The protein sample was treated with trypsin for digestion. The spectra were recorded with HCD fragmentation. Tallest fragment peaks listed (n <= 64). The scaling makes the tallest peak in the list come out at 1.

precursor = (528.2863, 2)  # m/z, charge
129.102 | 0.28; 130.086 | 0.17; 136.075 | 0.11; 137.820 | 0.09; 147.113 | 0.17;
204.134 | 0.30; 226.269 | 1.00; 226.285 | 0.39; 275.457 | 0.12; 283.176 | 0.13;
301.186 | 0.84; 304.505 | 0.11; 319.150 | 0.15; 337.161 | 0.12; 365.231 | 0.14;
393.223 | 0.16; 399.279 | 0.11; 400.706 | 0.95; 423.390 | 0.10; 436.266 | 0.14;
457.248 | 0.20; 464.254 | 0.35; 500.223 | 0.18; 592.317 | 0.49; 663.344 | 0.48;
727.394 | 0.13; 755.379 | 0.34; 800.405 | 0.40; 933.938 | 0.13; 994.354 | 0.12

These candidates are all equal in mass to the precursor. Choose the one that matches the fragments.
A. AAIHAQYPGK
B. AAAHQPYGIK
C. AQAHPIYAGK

Answer: A (AAIHAQYPGK).

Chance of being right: 99%
Peak annotations: 129.102 y1-18, 130.086 y1-17, 136.075 imm. Y, 147.113 y1, 204.134 y2, 283.176 y3-18, 301.186 y3, 337.161 HAQ internal, 365.231 a4, 393.223 b4, 400.706 y7(2+), 436.266 a5, 457.248 y8(2+), 464.254 b5, 500.223 HAQY internal, 592.317 b6, 663.344 y6, 755.379 b7, 800.405 y7